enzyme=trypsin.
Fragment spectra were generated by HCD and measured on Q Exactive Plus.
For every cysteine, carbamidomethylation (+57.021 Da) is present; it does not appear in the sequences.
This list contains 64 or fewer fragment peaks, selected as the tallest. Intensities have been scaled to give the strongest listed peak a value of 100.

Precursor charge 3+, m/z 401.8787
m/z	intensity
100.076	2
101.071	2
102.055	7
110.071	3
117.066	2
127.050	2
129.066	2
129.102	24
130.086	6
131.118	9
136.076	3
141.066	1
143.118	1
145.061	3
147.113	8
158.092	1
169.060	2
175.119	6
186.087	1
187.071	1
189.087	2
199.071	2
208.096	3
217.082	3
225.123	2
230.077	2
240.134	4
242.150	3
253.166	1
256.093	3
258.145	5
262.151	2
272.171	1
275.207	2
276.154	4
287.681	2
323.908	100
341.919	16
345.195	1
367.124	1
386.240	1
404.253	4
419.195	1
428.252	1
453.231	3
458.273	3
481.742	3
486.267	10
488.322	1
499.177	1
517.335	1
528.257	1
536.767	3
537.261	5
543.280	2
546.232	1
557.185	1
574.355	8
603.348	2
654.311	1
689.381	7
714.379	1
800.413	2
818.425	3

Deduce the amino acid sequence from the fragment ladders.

The precursor, m/z 401.8787 with charge state 3+, has neutral mass 1202.614 Da.

Start at 19.018 (water plus a proton) and follow the y series from the C-terminus:
y1 147.113: +128.095 = K
y2 276.154: +129.041 = E
y3 404.253: +128.099 = K
y4 517.335: +113.082 = L/I
y5 574.355: +57.020 = G
y6 689.381: +115.026 = D
y7 818.425: +129.044 = E
Whole peptide (MH+) minus the last y ion: 385.20 = residues left unassigned

The steps fix [385.20]EDGLKEK, where a mass stands for residues that they leave open. Any L could be I.

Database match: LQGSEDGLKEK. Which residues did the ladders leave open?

385.20: LQGS, 385.196 by calculation
Calculated mass 1202.614 Da; observed 1202.614 Da.

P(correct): 0.99
Explained peaks:
ion	m/z
y1-H2O	129.102
y1	147.113
y5	574.355
y6	689.381
Imm-E	102.055
y1-NH3	130.086
y2-H2O	258.145
y10-NH3++	537.261
y3	404.253
y2	276.154
y10-H2O++	536.767
b2	242.150
y8++	453.231
y7	818.425
y9++	481.742
b2-NH3	225.123
y5++	287.681
y7-H2O	800.413
Imm-Q	101.071
int. GLKE	428.252
y3-H2O	386.240
y6++	345.195
y4	517.335